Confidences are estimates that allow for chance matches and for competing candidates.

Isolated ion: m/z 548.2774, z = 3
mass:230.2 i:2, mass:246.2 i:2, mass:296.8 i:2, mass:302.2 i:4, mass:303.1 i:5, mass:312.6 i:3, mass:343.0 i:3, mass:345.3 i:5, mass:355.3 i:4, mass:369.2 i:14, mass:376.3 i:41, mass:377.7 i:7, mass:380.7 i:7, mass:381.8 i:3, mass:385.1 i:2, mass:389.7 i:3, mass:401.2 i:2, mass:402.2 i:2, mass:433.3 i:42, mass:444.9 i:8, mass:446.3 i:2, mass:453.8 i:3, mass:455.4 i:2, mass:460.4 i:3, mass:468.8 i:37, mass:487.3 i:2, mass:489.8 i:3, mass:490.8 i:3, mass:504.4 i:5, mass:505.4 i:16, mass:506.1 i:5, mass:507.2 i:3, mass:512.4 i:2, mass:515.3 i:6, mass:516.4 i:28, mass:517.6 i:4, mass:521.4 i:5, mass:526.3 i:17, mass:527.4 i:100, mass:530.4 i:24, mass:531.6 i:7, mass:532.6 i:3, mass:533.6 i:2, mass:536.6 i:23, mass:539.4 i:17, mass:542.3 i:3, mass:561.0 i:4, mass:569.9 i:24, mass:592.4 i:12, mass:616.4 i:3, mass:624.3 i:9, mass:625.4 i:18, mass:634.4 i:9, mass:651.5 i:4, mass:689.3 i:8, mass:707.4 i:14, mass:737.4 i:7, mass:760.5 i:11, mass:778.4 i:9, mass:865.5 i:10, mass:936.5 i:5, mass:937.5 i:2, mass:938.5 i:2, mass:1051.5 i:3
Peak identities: 376.3 = y1; 505.4 = y2; 592.4 = y3; 707.4 = y4; 778.4 = y5; 389.7 = y5(2+); 453.8 = y6(2+); 624.3 = b3; 737.4 = b4; 369.2 = b4(2+); 865.5 = b5; 433.3 = b5(2+); 936.5 = b6; 468.8 = b6(2+); 1051.5 = b7; 526.3 = b7(2+); 569.9 = b8(2+); 634.4 = b9(2+); 487.3 = y2-18; 689.3 = y4-18; 760.5 = y5-18; 444.9 = y6-18(2+); 625.4 = b9-18(2+); 937.5 = b6 iso1
Best hit: [TMT6plex]-SC[Carbamidomethyl]M[Oxidation]LQADSEK[TMT6plex], confident, 99%
Bond coverage: 7 of 9
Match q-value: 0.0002
Neutral mass: 1641.810 Da
Stretches of unproven order: S1-M3

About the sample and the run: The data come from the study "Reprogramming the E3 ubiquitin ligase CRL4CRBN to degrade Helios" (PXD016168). The sample comes from Homo sapiens. Conditions of this sample: run type: fraction series; strain: Jurkat; material: cells; health: T-cell acute lymphoblastic leukemia cell line; time: 4 hours; tmt channels: vehicle (DMSO) x3, ALV1 1 µM, ALV2 1 µM; fraction: 23. Proteins were proteolysed with trypsin. Mass spectrometer: Orbitrap Fusion Lumos. Fragmentation method: CID. The fragment scans are low resolution (about ±0.5 m/z).